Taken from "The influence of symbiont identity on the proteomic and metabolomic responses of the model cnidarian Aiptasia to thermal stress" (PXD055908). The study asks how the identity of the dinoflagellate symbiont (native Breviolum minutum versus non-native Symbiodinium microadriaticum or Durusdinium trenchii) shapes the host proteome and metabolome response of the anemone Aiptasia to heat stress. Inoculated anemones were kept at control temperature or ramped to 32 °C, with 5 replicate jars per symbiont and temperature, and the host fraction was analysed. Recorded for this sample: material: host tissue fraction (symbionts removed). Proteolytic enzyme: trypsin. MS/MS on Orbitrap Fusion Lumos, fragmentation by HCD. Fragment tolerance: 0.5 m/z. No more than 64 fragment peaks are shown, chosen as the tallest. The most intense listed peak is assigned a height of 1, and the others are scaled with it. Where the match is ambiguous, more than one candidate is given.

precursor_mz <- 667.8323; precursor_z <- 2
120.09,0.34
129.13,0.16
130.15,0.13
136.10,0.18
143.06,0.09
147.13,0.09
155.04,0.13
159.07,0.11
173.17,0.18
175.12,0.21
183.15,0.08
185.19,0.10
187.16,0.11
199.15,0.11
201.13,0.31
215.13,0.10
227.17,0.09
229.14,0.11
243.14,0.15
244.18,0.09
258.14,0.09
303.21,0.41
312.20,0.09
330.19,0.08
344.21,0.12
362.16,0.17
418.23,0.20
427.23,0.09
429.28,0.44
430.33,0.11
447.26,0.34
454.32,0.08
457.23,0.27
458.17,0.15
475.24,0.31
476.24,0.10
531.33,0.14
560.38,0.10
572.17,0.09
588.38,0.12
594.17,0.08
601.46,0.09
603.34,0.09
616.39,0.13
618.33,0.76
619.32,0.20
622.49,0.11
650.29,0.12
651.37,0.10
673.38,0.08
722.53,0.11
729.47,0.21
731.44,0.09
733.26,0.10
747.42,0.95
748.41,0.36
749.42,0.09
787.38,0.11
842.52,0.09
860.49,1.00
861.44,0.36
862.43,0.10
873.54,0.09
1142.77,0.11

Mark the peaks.
860.49 y8
747.42 y7
618.33 y6
303.21 y3
861.44 y8 M+1
748.41 y7 M+1
447.26 a4
475.24 b4
457.23 b4-H2O
175.12 y1
619.32 y6 M+1
418.23 y4
136.10 imm(Y)
362.16 b3
531.33 y5
588.38 b5
344.21 b3-H2O
229.14 y2-NH3
787.38 b7-NH3
476.24 b4 M+1
560.38 a5
258.14 b2-NH3

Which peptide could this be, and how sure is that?
* [Gln->pyro-Glu]-QYSILESLDGAR 99%

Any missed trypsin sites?
None were missed.

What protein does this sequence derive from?
Dystrophin (A0A913WTM4), residues 327 to 338; number of other genes with the same peptide: 1.

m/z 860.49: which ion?
For m/z 860.49, the assignment is y8: the last 8 residues (LESLDGAR), charge 1+.

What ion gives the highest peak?
m/z 860.49 is y8: the last 8 residues (LESLDGAR), charge 1+.